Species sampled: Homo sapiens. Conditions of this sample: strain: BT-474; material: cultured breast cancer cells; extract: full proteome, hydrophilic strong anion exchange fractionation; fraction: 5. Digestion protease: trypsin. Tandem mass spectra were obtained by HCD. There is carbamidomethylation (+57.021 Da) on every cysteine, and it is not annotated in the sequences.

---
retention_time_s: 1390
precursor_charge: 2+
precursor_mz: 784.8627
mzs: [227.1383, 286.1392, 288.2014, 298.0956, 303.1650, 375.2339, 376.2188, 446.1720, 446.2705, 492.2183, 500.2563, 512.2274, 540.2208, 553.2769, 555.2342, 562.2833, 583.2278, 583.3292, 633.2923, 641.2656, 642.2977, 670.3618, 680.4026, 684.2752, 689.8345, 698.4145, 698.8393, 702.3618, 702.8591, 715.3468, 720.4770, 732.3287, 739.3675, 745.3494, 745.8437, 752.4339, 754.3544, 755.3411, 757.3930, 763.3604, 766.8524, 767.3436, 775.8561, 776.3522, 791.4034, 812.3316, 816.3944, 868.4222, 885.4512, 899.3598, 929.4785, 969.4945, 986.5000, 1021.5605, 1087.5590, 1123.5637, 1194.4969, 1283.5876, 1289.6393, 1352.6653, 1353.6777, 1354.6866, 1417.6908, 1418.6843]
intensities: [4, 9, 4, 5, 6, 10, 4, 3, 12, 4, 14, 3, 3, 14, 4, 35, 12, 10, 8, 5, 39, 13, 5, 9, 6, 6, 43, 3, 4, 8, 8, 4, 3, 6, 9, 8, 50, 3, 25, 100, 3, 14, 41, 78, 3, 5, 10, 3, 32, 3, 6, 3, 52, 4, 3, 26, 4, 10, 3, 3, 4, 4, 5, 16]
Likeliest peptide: [Carbamyl]-ELCHTQSSHASLR (confidence 99%)
Mods: carbamylation on the N-terminus | Elemental formula: C62H101N23O23S | Monoisotopic mass: 1567.7161 Da | Precursor mass error: -3.4 ppm | Share of listed intensity explained: 61% | Cleavages seen: 11 of 12 | Source protein: Ribosome-binding protein 1 (RRBP1, Q9P2E9) | Protein positions: 890-902 | Taxon: Homo sapiens | Residues the ladder does not order: L12-R13
Ion assignments:
* 288.2014 = y2
* 375.2339 = y3
* 446.2705 = y4
* 583.3292 = y5
* 670.3618 = y6
* 757.3930 = y7
* 885.4512 = y8
* 986.5000 = y9
* 1123.5637 = y10
* 562.2833 = y10++
* 1283.5876 = y11
* 642.2977 = y11++
* 698.8393 = y12++
* 286.1392 = b2
* 446.1720 = b3
* 583.2278 = b4
* 684.2752 = b5
* 812.3316 = b6
* 899.3598 = b7
* 1194.4969 = b10
* 641.2656 = b11++
* 868.4222 = y8-NH3
* 553.2769 = y10-H2O++
* 633.2923 = y11-H2O++
* 689.8345 = y12-H2O++
* 555.2342 = a4
* 775.8561 = p-H2O++
* 776.3522 = p-NH3++
* 298.0956 = internal-CH
* 512.2274 = internal-LCHT